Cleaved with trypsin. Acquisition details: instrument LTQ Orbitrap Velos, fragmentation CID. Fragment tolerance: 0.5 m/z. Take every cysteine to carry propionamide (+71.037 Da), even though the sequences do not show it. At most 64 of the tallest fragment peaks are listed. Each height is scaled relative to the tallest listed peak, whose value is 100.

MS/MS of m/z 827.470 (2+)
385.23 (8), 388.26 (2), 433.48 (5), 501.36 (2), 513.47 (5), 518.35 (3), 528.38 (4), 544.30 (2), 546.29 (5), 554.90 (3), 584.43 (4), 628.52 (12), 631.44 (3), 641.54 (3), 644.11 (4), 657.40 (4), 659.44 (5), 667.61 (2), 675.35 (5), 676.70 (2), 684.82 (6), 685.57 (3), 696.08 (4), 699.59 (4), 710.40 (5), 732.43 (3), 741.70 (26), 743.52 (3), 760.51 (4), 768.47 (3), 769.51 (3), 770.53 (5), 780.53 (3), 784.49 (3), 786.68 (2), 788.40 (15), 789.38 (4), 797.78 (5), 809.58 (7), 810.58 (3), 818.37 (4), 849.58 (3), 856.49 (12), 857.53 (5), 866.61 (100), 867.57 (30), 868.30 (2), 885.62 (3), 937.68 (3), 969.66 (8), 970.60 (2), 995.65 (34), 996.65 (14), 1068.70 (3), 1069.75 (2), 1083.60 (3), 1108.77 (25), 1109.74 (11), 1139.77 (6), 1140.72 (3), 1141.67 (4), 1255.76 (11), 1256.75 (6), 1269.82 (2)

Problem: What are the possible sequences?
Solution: GDLLFLEPGQAKPIR
Est. probability: 0.99

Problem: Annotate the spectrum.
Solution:
- y4+, 513.47
- y5+, 584.43
- y7+, 769.51
- y8+, 866.61
- y9+, 995.65
- y10+, 1108.77
- y10++, 554.90
- y11+, 1255.76
- y11++, 628.52
- y13++, 741.70
- b5+, 546.29
- b6+, 659.44
- b7+, 788.40
- b8+, 885.62
- b11+, 1141.67
- b12+, 1269.82
- y8-NH3+, 849.58
- b5-H2O+, 528.38
- b7-H2O+, 770.53
- a5+, 518.35
- a6+, 631.44
- a7+, 760.51
- b7+ 13C, 789.38
- y8+ 13C, 867.57
- y9+ 13C, 996.65
- y10+ 13C, 1109.74
- y11+ 13C, 1256.75

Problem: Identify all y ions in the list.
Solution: y4, y5, y7, y8, y9, y10, y11 and y13.

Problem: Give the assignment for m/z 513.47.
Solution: It is y4+ at m/z 513.47: the last 4 residues (KPIR), charge 1+.

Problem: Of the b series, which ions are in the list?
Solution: b5, b6, b7, b8, b11 and b12.